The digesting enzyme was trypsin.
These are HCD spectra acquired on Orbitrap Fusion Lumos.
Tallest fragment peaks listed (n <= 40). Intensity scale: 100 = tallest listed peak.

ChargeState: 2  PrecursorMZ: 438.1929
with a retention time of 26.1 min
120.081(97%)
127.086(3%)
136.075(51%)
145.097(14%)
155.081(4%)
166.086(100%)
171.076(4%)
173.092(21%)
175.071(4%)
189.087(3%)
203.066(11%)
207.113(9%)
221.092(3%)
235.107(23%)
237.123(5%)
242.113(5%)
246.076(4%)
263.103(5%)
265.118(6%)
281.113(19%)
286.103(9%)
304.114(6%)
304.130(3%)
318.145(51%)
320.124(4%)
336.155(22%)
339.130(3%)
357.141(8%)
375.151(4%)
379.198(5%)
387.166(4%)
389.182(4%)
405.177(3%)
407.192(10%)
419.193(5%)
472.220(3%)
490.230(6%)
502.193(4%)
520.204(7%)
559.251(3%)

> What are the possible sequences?
ATYATSDF (confidence 0.98)

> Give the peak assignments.
166.086 [y1], 281.113 [y2], 173.092 [b2], 336.155 [b3], 407.192 [b4], 263.103 [y2-H2O], 155.081 [b2-H2O], 318.145 [b3-H2O], 389.182 [b4-H2O], 490.230 [b5-H2O], 145.097 [a2], 379.198 [a4], 171.076 [int(TS-H2O)], 175.071 [int(SD-CO)], 189.087 [int(TS)], 203.066 [int(SD)], 207.113 [int(YA-CO)], 235.107 [int(YA)], 237.123 [int(TY-CO)], 265.118 [int(TY)], 286.103 [int(TSD-H2O)], 304.114 [int(TSD)], 375.151 [int(ATSD)], 120.081 [immonium F], 136.075 [immonium Y]

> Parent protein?
Protease 1 (P15636, Achromobacter lyticus), residues 312 to 319.

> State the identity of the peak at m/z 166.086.
That peak, m/z 166.086, is y1: the last residue (F), charge 1+.

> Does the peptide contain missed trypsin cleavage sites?
No missed cleavages.

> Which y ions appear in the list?
y1 and y2.